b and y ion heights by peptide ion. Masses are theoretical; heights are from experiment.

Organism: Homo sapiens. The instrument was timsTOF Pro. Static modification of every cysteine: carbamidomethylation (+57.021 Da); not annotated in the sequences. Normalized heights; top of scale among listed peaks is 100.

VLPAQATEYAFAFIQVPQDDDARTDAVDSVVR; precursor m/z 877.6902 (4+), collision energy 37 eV
929.451(100) "y17^2",
879.916(85) "y16^2",
709.847(70) "y13^2",
993.480(70) "y18^2",
460.288(50) "y4",
674.383(50) "y6",
1123.556(40) "y20^2",
1349.659(40) "y24^2",
973.499(39) "b9",
681.393(38) "b7",
594.820(37) "y11^2",
1050.022(37) "y19^2",
745.420(34) "y7",
1191.604(33) "b11",
1232.609(23) "y22^2",
810.436(20) "b8",
310.213(18) "b3",
1409.710(17) "b13",
1159.075(16) "y21^2",
1262.642(14) "b12",
580.345(14) "b6",
1522.794(9) "b14",
767.361(8) "y14^2",
509.308(8) "b5",
1044.536(7) "b10",
1268.127(7) "y23^2"

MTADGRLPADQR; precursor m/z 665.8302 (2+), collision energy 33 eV
303.178(100) "y2",
745.366(43) "b7",
1028.483(40) "b10",
632.282(39) "b6",
699.378(37) "y6",
586.294(23) "y5"

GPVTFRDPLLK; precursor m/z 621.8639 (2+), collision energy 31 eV
470.334(100) "y4",
773.394(79) "b7",
983.531(56) "b9",
1096.615(54) "b10",
260.197(50) "y2",
585.361(43) "y5",
1088.646(29) "y9",
989.578(28) "y8",
658.367(17) "b6",
888.530(17) "y7"

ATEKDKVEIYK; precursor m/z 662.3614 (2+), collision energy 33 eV
423.260(100) "y3",
772.420(60) "b7",
894.493(53) "y7",
310.176(52) "y2",
430.230(36) "b4",
1177.610(33) "b10",
1022.588(32) "y8",
552.303(24) "y4",
1014.547(12) "b9",
651.371(10) "y5"

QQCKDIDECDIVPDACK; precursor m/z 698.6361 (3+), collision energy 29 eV
590.260(100) "y5",
539.239(81) "y9^2",
646.748(55) "b10^2",
773.361(51) "b6",
689.329(48) "y6",
1017.431(47) "b8",
589.234(40) "b9^2",
493.208(34) "y4",
802.413(22) "y7",
917.440(19) "y8",
1077.470(19) "y9",
661.274(11) "y11^2"